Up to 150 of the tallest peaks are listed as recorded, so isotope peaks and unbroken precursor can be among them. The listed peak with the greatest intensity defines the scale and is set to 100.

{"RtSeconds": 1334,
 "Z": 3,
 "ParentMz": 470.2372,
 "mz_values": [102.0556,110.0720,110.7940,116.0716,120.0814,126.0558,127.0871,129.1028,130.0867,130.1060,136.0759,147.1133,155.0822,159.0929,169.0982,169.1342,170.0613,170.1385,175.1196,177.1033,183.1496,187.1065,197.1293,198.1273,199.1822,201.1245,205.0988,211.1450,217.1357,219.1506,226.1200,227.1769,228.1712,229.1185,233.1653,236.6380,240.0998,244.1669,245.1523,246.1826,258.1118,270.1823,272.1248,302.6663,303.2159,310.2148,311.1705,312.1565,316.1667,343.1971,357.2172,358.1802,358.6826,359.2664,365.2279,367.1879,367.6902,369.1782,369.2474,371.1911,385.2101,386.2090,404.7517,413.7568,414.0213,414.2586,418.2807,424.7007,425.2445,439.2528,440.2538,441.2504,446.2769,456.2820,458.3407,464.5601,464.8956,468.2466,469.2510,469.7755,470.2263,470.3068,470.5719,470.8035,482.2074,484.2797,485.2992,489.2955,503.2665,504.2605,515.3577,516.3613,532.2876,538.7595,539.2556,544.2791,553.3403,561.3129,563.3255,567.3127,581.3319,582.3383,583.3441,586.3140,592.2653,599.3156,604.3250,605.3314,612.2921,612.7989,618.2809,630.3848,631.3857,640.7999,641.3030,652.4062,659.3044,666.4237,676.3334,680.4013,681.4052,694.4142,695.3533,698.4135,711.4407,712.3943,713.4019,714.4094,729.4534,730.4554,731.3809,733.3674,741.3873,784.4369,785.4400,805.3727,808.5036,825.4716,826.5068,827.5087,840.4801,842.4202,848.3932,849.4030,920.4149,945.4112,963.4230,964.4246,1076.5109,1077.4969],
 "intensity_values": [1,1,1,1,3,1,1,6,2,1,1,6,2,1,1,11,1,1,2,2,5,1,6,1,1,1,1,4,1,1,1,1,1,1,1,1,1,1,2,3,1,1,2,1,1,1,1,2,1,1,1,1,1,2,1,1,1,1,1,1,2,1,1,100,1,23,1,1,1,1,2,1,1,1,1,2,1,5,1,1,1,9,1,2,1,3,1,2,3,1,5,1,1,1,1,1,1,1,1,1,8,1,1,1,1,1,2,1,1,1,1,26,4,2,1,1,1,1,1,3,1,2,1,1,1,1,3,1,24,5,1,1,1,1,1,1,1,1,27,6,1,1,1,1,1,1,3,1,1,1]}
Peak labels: 175.1196 -> y1 | 303.2159 -> y2 | 489.2955 -> y3 | 245.1523 -> y3++ | 604.3250 -> y4 | 302.6663 -> y4++ | 733.3674 -> y5 | 367.1879 -> y5++ | 848.3932 -> y6 | 424.7007 -> y6++ | 963.4230 -> y7 | 1076.5109 -> y8 | 538.7595 -> y8++ | 612.2921 -> y9++ | 640.7999 -> y10++ | 446.2769 -> b4 | 561.3129 -> b5 | 676.3334 -> b6 | 805.3727 -> b7 | 920.4149 -> b8 | 236.6380 -> y3-NH3++ | 586.3140 -> y4-H2O | 358.1802 -> y5-H2O++ | 945.4112 -> y7-H2O | 169.0982 -> b2-NH3 | 316.1667 -> b3-NH3 | 544.2791 -> b5-NH3 | 659.3044 -> b6-NH3 | 418.2807 -> a4 | 464.5601 -> prec-NH3+++ | 102.0556 -> immonium E | 120.0814 -> immonium F | 159.0929 -> immonium W | 358.6826 -> y5-H2O++ M+1 | 367.6902 -> y5++ M+1 | 464.8956 -> prec-NH3+++ M+1 | 605.3314 -> y4 M+1 | 612.7989 -> y9++ M+1 | 641.3030 -> y10++ M+1 | 849.4030 -> y6 M+1 | 964.4246 -> y7 M+1
Interpretation: KGFLDDEDWKR (probable)
PTMs: none
Formula: C63H93N17O20
Calculated monoisotopic mass: 1407.6783 Da
Bond coverage: 10 of 10
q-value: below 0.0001
Source protein: Replicative DNA helicase (dnaB, Q72DH0)
Species: Nitratidesulfovibrio vulgaris
Observed mass: 1407.690 Da
Stretches of unproven order: none
Looks chimeric with: IPVDGVIVK/2 at m/z 470.30, with 147.1133 -> y1 | 211.1450 -> b2 | 246.1826 -> y2 | 310.2148 -> b3 | 359.2664 -> y3 | 425.2445 -> b4 | 515.3577 -> y5 | 581.3319 -> b6 | 630.3848 -> y6 | 694.4142 -> b7 | 729.4534 -> y7 | 826.5068 -> y8

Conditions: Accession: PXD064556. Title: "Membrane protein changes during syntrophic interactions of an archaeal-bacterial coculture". Species in the dataset: Nitratidesulfovibrio vulgaris str. Hildenborough and Methanococcus maripaludis S2. Experimental condition: material: whole cells; medium: CCMA medium, anaerobic, 37 °C; time: stationary phase. enzyme=trypsin. The fragmentation method was HCD, and the measurements were made on Orbitrap Exploris 480.